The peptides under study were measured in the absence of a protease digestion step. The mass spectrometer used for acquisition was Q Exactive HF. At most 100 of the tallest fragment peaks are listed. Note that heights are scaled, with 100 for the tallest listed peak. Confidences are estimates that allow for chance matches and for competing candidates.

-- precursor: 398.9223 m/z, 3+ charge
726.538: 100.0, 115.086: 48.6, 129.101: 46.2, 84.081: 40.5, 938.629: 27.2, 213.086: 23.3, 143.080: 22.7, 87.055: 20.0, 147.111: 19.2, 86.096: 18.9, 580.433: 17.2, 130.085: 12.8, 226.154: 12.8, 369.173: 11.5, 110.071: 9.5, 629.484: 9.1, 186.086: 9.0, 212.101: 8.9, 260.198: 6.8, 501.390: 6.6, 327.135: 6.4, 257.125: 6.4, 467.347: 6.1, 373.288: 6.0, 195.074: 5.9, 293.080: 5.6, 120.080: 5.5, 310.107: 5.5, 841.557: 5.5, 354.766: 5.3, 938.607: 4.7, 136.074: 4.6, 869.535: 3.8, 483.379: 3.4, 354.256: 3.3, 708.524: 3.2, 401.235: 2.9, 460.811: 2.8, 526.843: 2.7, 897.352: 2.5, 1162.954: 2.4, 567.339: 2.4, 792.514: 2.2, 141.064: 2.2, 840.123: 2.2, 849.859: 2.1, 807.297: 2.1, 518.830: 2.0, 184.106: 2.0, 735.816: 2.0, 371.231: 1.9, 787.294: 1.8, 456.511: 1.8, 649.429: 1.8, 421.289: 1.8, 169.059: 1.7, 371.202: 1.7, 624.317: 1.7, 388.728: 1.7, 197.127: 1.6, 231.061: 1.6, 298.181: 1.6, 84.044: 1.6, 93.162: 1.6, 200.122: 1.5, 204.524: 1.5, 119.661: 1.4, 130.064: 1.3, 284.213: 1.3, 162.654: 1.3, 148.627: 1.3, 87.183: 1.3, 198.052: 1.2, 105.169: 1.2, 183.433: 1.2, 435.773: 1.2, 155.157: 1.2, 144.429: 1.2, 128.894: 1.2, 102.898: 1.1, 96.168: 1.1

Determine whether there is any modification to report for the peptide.
No.

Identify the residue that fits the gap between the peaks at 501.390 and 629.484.
The separation is 128.094, consistent with lysine (K) at residue mass 128.095.

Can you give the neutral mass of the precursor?
Evaluating 3 × (m/z − 1.00728) gives 1193.745 Da.

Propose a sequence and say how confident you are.
AANPDPKKLLK
Assignment confidence: firm, 99%
Alternative assignments: none in contention

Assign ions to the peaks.
84.081: imm K-17, 86.096: imm L/I, 87.055: imm N, 115.086: a2, 129.101: y1-18, 130.085: y1-17, 143.080: b2, 147.111: y1, 186.086: internal-AN, 213.086: internal-PD, 226.154: internal-PK, 257.125: b3, 260.198: y2, 327.135: internal-NPD, 354.256: internal-PKK, 373.288: y3, 421.289: y7^2, 460.811: y8-18^2, 467.347: internal-PKKL, 483.379: y4-18, 501.390: y4, 526.843: y9^2, 580.433: internal-PKKLL, 629.484: y5, 726.538: y6, 841.557: y7, 938.607: y8